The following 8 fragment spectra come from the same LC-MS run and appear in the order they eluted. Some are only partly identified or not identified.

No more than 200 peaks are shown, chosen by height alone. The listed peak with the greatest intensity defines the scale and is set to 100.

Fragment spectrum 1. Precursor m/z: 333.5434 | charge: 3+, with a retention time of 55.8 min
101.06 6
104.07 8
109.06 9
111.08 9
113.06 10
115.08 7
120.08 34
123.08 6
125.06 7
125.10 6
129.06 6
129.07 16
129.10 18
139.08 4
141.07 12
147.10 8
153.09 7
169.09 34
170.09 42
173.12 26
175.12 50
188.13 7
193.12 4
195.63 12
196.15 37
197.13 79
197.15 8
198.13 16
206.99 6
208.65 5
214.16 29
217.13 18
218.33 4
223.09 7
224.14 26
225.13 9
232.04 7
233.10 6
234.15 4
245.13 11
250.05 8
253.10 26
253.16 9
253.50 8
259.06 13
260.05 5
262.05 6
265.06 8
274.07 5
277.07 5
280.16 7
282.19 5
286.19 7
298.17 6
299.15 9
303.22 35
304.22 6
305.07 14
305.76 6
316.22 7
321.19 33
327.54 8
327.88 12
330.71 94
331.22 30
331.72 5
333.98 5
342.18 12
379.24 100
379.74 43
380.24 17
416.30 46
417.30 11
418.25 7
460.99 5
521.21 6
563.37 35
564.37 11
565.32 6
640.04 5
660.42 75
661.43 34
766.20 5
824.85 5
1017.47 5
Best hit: QLPPFLKR (high)
Mods: none; Measured neutral mass: 997.608 Da
Assignments: {"120.08": "immonium F", "175.12": "y1", "208.65": "y3 2+", "214.16": "a2", "217.13": "internal PF-CO", "224.14": "b2-H2O", "225.13": "b2-NH3", "245.13": "internal PF", "253.16": "y6 3+", "253.50": "y6 3+ isotope", "282.19": "y4 2+", "286.19": "y2-NH3", "303.22": "y2", "304.22": "y2 isotope", "321.19": "b3-H2O", "327.54": "p-H2O 3+", "330.71": "y5 2+", "331.22": "y5 2+ isotope", "331.72": "y5 2+ 2nd isotope", "342.18": "internal PPF", "379.24": "y6 2+", "379.74": "y6 2+ isotope", "380.24": "y6 2+ 2nd isotope", "416.30": "y3", "417.30": "y3 isotope", "418.25": "b4-H2O", "563.37": "y4", "564.37": "y4 isotope", "565.32": "b5-H2O", "660.42": "y5", "661.43": "y5 isotope"}

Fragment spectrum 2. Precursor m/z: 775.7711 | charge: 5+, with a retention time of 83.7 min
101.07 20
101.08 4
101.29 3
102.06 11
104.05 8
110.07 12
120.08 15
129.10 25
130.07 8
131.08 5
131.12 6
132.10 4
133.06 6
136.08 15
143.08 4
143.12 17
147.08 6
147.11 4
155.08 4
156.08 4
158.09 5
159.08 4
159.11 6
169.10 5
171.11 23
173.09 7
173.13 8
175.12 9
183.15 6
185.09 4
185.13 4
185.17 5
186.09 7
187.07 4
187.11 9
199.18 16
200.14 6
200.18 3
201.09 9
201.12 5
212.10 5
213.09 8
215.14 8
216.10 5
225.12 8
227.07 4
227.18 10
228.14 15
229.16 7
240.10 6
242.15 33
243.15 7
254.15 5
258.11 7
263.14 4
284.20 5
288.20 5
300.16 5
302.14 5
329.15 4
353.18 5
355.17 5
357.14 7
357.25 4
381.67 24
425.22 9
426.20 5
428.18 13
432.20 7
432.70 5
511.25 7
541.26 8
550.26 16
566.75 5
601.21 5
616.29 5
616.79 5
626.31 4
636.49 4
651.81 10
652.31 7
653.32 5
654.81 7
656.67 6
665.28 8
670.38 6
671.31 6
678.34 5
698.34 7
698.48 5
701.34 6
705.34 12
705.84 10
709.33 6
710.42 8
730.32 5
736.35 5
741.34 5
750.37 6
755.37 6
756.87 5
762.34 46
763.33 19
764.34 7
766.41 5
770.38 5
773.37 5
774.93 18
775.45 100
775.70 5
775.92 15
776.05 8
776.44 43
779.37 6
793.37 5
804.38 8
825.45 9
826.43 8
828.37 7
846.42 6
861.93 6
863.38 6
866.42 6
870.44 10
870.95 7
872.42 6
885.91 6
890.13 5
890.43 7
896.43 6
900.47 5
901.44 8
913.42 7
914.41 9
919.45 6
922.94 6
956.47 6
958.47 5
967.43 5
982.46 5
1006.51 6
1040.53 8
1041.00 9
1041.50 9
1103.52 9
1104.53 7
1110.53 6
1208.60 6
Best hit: VAEQDVVMLRETFDPEQIHPFQSQGQTPDGSSGSR with an M+2 precursor (low)
Measured neutral mass: 3873.819 Da (M+2 peak)
Assignments: {"101.07": "immonium Q", "102.06": "immonium E", "104.05": "immonium M", "110.07": "immonium H", "120.08": "immonium F", "143.12": "a2", "158.09": "y1-NH3", "171.11": "b2", "175.12": "y1", "300.16": "b3", "329.15": "internal AEQ", "357.14": "internal PDGS", "381.67": "y8 2+", "432.20": "y9 2+", "432.70": "y9 2+ isotope", "550.26": "y6", "665.28": "y7", "762.34": "y8", "763.33": "y8 isotope", "764.34": "y8 2nd isotope", "863.38": "y9", "872.42": "b8", "1110.53": "b19-H2O 2+"}

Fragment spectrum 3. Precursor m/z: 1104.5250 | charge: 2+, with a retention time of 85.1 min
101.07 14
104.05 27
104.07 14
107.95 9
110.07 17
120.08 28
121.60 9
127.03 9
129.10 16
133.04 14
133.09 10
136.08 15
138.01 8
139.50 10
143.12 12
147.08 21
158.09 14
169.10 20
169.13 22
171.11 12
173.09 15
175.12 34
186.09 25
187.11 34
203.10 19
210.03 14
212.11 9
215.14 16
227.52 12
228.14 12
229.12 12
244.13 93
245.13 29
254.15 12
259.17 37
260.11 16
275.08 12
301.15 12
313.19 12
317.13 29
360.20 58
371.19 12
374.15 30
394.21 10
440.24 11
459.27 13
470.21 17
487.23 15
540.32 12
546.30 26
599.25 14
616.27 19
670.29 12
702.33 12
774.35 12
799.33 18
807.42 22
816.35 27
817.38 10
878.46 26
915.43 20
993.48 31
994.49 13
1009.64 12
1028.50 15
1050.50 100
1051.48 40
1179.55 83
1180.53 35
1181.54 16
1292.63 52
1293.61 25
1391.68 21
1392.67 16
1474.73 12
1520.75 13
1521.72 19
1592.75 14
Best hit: NAMGLEAEVLEGGENFSVGQR with an M+1 precursor (high)
Mods: none; Measured neutral mass: 2207.035 Da (M+1 peak)
Assignments: {"101.07": "immonium Q", "104.05": "immonium M", "120.08": "immonium F", "143.12": "internal GL-CO", "158.09": "a2", "169.10": "internal SV-H2O", "171.11": "internal GL", "175.12": "y1", "186.09": "b2", "187.11": "internal SV", "229.12": "internal EV", "244.13": "internal SVG", "245.13": "internal SVG isotope", "260.11": "internal AMG", "317.13": "b3", "360.20": "y3", "371.19": "internal GLEA", "374.15": "b4", "459.27": "y4", "470.21": "b5-NH3", "487.23": "b5", "546.30": "y5", "599.25": "b6-NH3", "616.27": "b6", "670.29": "b7-NH3", "799.33": "b8-NH3", "807.42": "y7", "816.35": "b8", "915.43": "b9", "993.48": "y9", "1028.50": "b10", "1050.50": "y10", "1179.55": "y11", "1292.63": "y12", "1391.68": "y13", "1392.67": "y13 isotope", "1520.75": "y14"}

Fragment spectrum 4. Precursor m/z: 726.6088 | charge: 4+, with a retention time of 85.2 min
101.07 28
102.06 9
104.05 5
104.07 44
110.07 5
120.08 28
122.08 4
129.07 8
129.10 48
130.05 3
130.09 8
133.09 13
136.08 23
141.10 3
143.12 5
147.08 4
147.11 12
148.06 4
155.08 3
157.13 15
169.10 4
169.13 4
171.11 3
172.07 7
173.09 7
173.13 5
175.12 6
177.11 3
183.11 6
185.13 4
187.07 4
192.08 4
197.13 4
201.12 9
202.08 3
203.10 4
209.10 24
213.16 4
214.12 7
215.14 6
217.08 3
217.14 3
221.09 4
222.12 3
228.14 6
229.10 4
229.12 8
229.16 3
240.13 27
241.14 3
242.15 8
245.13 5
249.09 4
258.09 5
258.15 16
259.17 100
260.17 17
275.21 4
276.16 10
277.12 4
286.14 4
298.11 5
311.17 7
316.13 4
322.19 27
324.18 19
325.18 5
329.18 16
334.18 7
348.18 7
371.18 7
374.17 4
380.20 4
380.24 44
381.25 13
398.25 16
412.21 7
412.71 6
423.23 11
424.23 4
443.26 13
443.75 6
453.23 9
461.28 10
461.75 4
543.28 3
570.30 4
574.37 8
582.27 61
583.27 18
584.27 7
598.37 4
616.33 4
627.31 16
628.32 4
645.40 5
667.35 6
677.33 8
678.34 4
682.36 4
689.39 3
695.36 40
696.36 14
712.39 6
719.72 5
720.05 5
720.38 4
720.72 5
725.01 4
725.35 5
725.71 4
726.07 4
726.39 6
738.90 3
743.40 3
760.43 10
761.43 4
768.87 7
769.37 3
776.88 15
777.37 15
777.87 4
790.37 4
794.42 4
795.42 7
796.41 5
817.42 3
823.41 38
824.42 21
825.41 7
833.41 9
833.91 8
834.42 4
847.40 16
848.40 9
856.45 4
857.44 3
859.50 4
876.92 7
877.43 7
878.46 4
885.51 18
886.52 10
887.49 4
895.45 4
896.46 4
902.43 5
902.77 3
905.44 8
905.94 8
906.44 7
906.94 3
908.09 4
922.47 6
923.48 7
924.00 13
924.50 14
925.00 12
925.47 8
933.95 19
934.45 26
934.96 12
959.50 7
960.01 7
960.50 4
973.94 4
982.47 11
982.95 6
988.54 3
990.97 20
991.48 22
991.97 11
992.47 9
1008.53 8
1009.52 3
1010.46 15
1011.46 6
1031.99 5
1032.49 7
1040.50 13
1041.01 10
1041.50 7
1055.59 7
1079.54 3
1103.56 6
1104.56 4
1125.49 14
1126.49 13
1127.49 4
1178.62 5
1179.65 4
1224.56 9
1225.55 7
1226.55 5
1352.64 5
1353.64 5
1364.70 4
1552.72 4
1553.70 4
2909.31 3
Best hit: AHLMEIQVNGGSIAEKVDYGYGFFEK with an M+1 precursor (high)
Mods: none; Measured neutral mass: 2902.406 Da (M+1 peak)
Assignments: {"101.07": "immonium Q", "102.06": "immonium E", "104.05": "immonium M", "110.07": "immonium H", "120.08": "immonium F", "129.10": "y1-H2O", "130.09": "y1-NH3", "136.08": "immonium Y", "147.11": "y1", "157.13": "internal IA-CO", "172.07": "internal NG", "173.13": "internal SI-CO", "183.11": "internal SI-H2O", "185.13": "internal IA", "201.12": "internal SI", "202.08": "internal GGS", "209.10": "b2", "214.12": "internal VN", "217.14": "internal LM-CO", "221.09": "internal YG", "228.14": "internal QV", "242.15": "internal IQ", "245.13": "internal LM", "258.15": "y2-H2O", "276.16": "y2", "277.12": "internal FE", "311.17": "internal AEK-H2O", "316.13": "internal NGGS", "322.19": "b3", "329.18": "internal AEK", "348.18": "b6 2+", "374.17": "internal LME", "412.21": "b7 2+", "412.71": "b7 2+ isotope", "423.23": "y3", "424.23": "y3 isotope", "453.23": "b4", "461.75": "b8 2+", "570.30": "y4", "582.27": "b5", "583.27": "b5 isotope", "584.27": "b5 2nd isotope", "627.31": "y5", "628.32": "y5 isotope", "677.33": "b6-H2O", "678.34": "b6-H2O isotope", "695.36": "b6", "696.36": "b6 isotope", "776.88": "y13 2+", "777.37": "y13 2+ isotope", "777.87": "y13 2+ 2nd isotope", "790.37": "y6", "795.42": "a7", "817.42": "y22 3+", "823.41": "b7", "824.42": "b7 isotope", "833.41": "y14 2+", "833.91": "y14 2+ isotope", "847.40": "y7", "848.40": "y7 isotope", "876.92": "y15 2+", "905.44": "y16 2+", "905.94": "y16 2+ isotope", "906.44": "y16 2+ 2nd isotope", "906.94": "y16 2+ 3rd isotope", "922.47": "b8", "923.48": "b8 isotope", "933.95": "y17 2+", "934.45": "y17 2+ isotope", "934.96": "y17 2+ 2nd isotope", "982.47": "y18-NH3 2+", "990.97": "y18 2+", "991.48": "y18 2+ isotope", "991.97": "y18 2+ 2nd isotope", "992.47": "y18 2+ 3rd isotope", "1010.46": "y8", "1011.46": "y8 isotope", "1031.99": "y19-NH3 2+", "1032.49": "y19-NH3 2+ isotope", "1040.50": "y19 2+", "1125.49": "y9", "1126.49": "y9 isotope", "1127.49": "y9 2nd isotope", "1224.56": "y10", "1225.55": "y10 isotope", "1226.55": "y10 2nd isotope", "1352.64": "y11", "1353.64": "y11 isotope", "1552.72": "y13"}

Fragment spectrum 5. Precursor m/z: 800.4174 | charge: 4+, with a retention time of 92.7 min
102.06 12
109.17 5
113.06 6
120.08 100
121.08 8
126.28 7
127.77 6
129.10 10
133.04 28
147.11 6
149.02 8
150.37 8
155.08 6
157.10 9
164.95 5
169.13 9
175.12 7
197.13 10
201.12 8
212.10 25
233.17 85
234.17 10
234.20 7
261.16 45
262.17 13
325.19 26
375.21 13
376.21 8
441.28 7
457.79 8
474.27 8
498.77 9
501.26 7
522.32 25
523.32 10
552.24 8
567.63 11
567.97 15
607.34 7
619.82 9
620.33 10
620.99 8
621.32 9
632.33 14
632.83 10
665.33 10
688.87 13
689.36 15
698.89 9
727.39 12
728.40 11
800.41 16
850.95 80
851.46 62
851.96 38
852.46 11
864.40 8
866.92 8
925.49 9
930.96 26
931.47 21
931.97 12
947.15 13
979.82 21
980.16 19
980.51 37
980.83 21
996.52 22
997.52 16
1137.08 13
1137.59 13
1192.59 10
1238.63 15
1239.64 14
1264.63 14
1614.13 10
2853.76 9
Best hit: FLVDEAHLAIEVC(+57.02)PNLLAGGFVGREDVEK with an M+1 precursor (fairly high)
Mods: carbamidomethylation on C13; Measured neutral mass: 3197.640 Da (M+1 peak)
Assignments: {"102.06": "immonium E", "120.08": "immonium F", "121.08": "immonium F isotope", "129.10": "y1-H2O", "133.04": "immonium C(cam)", "147.11": "y1", "157.10": "internal VG", "212.10": "internal PN", "233.17": "a2", "234.17": "a2 isotope", "261.16": "b2", "262.17": "b2 isotope", "325.19": "internal PNL", "498.77": "b9 2+", "567.63": "y16 3+", "567.97": "y16 3+ isotope", "619.82": "b11 2+", "620.33": "b11 2+ isotope", "620.99": "y17 3+", "621.32": "y17 3+ isotope", "632.33": "y12 2+", "632.83": "y12 2+ isotope", "688.87": "y13 2+", "689.36": "y13 2+ isotope", "850.95": "y16 2+", "851.46": "y16 2+ isotope", "851.96": "y16 2+ 2nd isotope", "925.49": "b8", "930.96": "y17 2+", "931.47": "y17 2+ isotope", "931.97": "y17 2+ 2nd isotope", "979.82": "y27 3+", "980.16": "y27 3+ isotope", "980.51": "y18 2+", "996.52": "b9", "997.52": "b9 isotope", "1137.08": "y21 2+", "1137.59": "y21 2+ isotope", "1192.59": "y11", "1238.63": "b11", "1239.64": "b11 isotope"}

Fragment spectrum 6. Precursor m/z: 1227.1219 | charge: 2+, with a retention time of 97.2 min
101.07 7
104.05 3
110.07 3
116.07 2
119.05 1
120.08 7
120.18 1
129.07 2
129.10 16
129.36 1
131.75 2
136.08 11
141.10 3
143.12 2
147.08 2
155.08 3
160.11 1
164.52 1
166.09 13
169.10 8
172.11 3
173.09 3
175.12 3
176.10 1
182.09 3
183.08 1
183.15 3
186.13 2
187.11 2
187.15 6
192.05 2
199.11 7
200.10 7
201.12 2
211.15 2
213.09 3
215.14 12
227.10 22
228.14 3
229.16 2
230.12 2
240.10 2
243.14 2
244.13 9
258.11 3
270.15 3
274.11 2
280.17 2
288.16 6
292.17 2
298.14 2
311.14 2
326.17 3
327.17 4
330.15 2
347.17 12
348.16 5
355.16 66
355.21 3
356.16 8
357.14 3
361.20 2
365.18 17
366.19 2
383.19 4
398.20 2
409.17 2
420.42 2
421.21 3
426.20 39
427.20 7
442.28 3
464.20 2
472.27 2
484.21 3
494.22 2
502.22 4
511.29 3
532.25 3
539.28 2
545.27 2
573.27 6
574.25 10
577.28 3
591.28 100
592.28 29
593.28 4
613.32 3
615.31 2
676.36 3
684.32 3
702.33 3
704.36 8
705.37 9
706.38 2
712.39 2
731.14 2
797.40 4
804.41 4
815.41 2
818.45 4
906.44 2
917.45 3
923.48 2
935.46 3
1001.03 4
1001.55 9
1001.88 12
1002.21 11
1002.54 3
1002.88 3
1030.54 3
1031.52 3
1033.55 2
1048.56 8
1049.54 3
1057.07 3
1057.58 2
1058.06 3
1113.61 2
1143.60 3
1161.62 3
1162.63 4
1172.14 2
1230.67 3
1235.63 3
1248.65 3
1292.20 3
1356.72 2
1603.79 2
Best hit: ETIKGFQMILSGELDSLPEQAF (high)
Mods: none; Measured neutral mass: 2452.229 Da
Assignments: {"101.07": "immonium Q", "104.05": "immonium M", "120.08": "immonium F", "166.09": "y1", "213.09": "b2-H2O", "326.17": "b3-H2O", "347.17": "y3-H2O", "348.16": "y3-NH3", "355.16": "internal PEQ", "356.16": "internal PEQ isotope", "365.18": "y3", "426.20": "internal PEQA", "427.20": "internal PEQA isotope", "464.20": "internal GFQM", "472.27": "b4", "494.22": "y4", "511.29": "b5-H2O", "573.27": "y5-H2O", "574.25": "y5-NH3", "591.28": "y5", "592.28": "y5 isotope", "593.28": "y5 2nd isotope", "676.36": "b6", "704.36": "y6", "804.41": "b7", "917.45": "b8-H2O", "923.48": "b17-NH3 2+", "935.46": "b8", "1030.54": "b9-H2O", "1031.52": "b9-NH3", "1048.56": "b9", "1143.60": "b10-H2O", "1161.62": "b10", "1230.67": "b11-H2O", "1248.65": "b11"}

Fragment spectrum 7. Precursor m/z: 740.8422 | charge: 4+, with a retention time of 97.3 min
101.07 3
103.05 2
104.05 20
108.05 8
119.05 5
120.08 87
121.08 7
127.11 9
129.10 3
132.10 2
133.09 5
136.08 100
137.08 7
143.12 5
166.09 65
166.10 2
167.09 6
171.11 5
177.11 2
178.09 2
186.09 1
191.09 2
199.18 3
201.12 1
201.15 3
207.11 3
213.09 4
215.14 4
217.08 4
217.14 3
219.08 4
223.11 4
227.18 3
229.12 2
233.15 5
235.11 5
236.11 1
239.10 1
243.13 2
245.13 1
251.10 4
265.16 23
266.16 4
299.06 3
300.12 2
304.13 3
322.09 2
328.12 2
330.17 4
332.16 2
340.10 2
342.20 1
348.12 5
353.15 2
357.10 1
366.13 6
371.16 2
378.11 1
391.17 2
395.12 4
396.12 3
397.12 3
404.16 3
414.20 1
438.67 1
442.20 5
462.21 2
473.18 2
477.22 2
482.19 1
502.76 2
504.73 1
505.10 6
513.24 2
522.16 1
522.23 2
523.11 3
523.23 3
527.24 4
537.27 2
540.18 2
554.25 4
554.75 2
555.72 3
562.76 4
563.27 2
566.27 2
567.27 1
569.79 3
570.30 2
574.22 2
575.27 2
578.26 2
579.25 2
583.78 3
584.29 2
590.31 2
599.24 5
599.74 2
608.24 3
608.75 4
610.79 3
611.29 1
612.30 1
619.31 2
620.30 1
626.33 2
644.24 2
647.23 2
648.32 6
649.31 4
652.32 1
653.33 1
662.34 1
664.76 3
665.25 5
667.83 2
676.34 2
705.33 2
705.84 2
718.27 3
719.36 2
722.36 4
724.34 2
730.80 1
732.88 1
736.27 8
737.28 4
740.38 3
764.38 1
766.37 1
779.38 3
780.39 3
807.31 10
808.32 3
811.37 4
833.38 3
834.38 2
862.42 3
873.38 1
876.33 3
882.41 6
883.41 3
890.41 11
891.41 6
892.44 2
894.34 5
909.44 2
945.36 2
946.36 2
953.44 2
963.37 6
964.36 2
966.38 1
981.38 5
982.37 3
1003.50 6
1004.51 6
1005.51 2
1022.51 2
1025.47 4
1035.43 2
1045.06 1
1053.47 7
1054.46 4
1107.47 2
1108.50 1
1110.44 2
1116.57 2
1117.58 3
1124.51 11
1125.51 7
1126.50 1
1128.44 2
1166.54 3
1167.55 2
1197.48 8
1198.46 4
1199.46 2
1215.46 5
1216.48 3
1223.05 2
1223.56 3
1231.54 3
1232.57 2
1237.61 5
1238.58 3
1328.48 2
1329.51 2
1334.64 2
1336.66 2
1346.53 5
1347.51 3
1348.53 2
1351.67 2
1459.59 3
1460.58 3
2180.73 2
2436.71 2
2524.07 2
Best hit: YSDPDSAASSFSMLLGNAPHLDGQYAVF (fairly high)
Mods: none; Measured neutral mass: 2959.340 Da
Assignments: {"101.07": "immonium Q", "104.05": "immonium M", "120.08": "immonium F", "121.08": "immonium F isotope", "136.08": "immonium Y", "137.08": "immonium Y isotope", "143.12": "internal LG-CO", "166.09": "y1", "167.09": "y1 isotope", "171.11": "internal LG", "186.09": "internal NA", "191.09": "internal SM-CO", "199.18": "internal LL-CO", "207.11": "internal SF-CO", "213.09": "internal DP", "217.14": "internal ML-CO", "219.08": "internal SM", "223.11": "a2", "227.18": "internal LL", "235.11": "internal SF", "245.13": "internal ML", "251.10": "b2", "265.16": "y2", "266.16": "y2 isotope", "300.12": "internal SDP", "328.12": "internal DPD", "332.16": "internal SML", "348.12": "b3-H2O", "366.13": "b3", "371.16": "internal PDSA", "414.20": "internal LDGQ", "647.23": "b6-H2O", "665.25": "b6", "718.27": "b7-H2O", "736.27": "b7", "737.28": "b7 isotope", "807.31": "b8", "808.32": "b8 isotope", "876.33": "b9-H2O", "894.34": "b9", "963.37": "b10-H2O", "981.38": "b10", "982.37": "b10 isotope", "1110.44": "b11-H2O", "1128.44": "b11", "1197.48": "b12-H2O", "1215.46": "b12", "1223.05": "b24-NH3 2+", "1231.54": "b24 2+", "1328.48": "b13-H2O", "1346.53": "b13", "1459.59": "b14", "1460.58": "b14 isotope"}

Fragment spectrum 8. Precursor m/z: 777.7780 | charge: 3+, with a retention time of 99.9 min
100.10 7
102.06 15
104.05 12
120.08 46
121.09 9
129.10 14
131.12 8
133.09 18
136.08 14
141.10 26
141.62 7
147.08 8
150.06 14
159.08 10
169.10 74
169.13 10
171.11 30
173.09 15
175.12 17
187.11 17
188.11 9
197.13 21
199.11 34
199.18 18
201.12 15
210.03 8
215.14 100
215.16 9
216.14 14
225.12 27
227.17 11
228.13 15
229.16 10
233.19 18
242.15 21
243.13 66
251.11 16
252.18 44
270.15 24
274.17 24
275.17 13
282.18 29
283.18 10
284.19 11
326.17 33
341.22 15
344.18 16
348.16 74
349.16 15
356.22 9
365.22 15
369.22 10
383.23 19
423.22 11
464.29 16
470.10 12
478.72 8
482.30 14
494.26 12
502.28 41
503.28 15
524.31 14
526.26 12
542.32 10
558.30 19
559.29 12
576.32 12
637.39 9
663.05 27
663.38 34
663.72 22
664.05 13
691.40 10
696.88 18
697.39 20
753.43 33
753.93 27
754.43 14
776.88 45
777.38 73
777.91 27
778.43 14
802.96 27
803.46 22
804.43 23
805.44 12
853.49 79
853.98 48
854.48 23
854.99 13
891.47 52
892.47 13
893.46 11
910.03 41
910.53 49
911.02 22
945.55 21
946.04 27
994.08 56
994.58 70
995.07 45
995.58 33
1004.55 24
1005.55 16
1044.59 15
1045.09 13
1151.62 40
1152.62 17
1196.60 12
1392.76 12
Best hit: ELTPAITVLQLFLSSSKPVMR with an M+1 precursor (high)
Mods: none; Measured neutral mass: 2330.312 Da (M+1 peak)
Assignments: {"102.06": "a1", "104.05": "immonium M", "120.08": "immonium F", "121.09": "immonium F isotope", "141.10": "internal PA-CO", "169.10": "internal PA", "169.13": "internal PV-CO", "171.11": "internal TP-CO", "175.12": "y1", "197.13": "internal PV", "199.11": "internal TP", "201.12": "internal TV", "215.14": "a2", "216.14": "a2 isotope", "225.12": "b2-H2O", "242.15": "internal LQ", "243.13": "b2", "270.15": "internal TPA", "282.18": "internal PAI", "283.18": "internal PAI isotope", "326.17": "b3-H2O", "341.22": "internal VLQ", "344.18": "b3", "383.23": "internal LTPA", "423.22": "b4-H2O", "482.30": "internal PAITV", "494.26": "b5-H2O", "502.28": "y4", "503.28": "y4 isotope", "576.32": "y10 2+", "663.05": "y18 3+", "663.38": "y18 3+ isotope", "663.72": "y18 3+ 2nd isotope", "664.05": "y18 3+ 3rd isotope", "696.88": "y12 2+", "753.43": "y13 2+", "753.93": "y13 2+ isotope", "754.43": "y13 2+ 2nd isotope", "802.96": "y14 2+", "803.46": "y14 2+ isotope", "804.43": "y7", "805.44": "y7 isotope", "853.49": "y15 2+", "891.47": "y8", "892.47": "y8 isotope", "910.03": "y16 2+", "910.53": "y16 2+ isotope", "945.55": "y17 2+", "946.04": "y17 2+ isotope", "994.08": "y18 2+", "994.58": "y18 2+ isotope", "995.07": "y18 2+ 2nd isotope", "995.58": "y18 2+ 3rd isotope", "1004.55": "y9", "1005.55": "y9 isotope", "1044.59": "y19 2+", "1045.09": "y19 2+ isotope", "1151.62": "y10", "1152.62": "y10 isotope", "1392.76": "y12"}

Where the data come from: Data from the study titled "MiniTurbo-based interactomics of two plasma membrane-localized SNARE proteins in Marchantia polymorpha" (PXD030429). The analysed material came from Marchantia polymorpha. The peptides result from digestion with trypsin. For these measurements the instrument was Q Exactive and fragmentation was done by HCD.